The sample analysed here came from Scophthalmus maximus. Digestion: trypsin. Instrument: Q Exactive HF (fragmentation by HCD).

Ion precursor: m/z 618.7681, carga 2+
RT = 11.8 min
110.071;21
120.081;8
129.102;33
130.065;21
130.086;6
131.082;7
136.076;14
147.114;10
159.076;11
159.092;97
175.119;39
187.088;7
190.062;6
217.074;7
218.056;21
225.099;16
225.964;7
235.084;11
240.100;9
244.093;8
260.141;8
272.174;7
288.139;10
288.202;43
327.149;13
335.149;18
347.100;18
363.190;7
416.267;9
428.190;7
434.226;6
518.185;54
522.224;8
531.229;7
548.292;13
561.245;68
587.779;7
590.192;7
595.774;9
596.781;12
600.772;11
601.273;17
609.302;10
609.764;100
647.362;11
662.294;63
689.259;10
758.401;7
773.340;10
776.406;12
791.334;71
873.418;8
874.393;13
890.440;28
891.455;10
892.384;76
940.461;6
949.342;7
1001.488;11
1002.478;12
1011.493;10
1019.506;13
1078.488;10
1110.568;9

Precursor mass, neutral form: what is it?
It comes to 1235.522 Da, via (m/z − 1.00728) × 2.

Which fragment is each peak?
y_1	175.119
y_2	335.149
y_4	561.245
y_5	662.294
y_6	791.334
y_7	892.384
b_2	159.076
b_7	773.340
b_3-H2O	327.149
b_4-H2O	428.190
a_2	131.082
parent-H2O(2+)	609.764
imm W	159.092

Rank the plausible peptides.
GTWTETPEC[Carbamidomethyl]R
Estimated probability: 99%
Other contenders: none

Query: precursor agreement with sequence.
The expected m/z is 618.7693, making the error -2.0 ppm.